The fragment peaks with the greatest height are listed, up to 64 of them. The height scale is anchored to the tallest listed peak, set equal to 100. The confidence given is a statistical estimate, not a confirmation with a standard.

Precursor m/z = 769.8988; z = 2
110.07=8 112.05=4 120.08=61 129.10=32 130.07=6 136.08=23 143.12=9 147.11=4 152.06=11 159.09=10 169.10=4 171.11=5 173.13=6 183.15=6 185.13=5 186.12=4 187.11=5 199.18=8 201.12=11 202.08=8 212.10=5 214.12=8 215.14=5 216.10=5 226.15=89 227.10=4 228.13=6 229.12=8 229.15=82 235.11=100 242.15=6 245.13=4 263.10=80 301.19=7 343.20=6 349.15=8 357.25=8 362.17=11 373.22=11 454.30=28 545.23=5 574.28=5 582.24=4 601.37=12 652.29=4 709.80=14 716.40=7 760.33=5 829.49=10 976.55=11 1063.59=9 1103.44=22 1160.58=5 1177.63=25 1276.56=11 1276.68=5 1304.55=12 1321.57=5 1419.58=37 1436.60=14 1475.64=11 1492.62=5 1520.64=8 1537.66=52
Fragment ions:
| m/z | ion |
|---|---|
| 229.15 | y2 |
| 357.25 | y3 |
| 454.30 | y4 |
| 601.37 | y5 |
| 716.40 | y6 |
| 829.49 | y7 |
| 976.55 | y8 |
| 1063.59 | y9 |
| 1177.63 | y10 |
| 1276.68 | y11 |
| 263.10 | b2 |
| 362.17 | b3 |
| 1160.58 | y10-NH3 |
| 545.23 | b5-H2O |
| 235.11 | a2 |
| 186.12 | int VN-CO |
| 201.12 | int ID-CO |
| 202.08 | int NS |
| 214.12 | int VN |
| 226.15 | int PK |
| 229.12 | int ID |
| 245.13 | int FP |
| 349.15 | int NSF |
| 373.22 | int FPK |
| 120.08 | Imm-F |
Ranked matches:
1) DFVNSFIDFPKPL, 0.99
Precursor error: +0.9 ppm; Explained intensity: 60%; Backbone bonds with an ion: 10 of 12; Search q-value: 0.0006; Termini: one end was not made by the enzyme; Order not shown by the fragments: D1-F2, P12-L13

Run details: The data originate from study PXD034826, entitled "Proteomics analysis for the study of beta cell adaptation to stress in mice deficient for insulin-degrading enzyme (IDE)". Source organism: Mus musculus. The sample: strain: NOD; material: pancreatic islets. Proteins were digested with trypsin. Data were collected on timsTOF. Charge deconvolution was applied to those fragments whose charge was readable.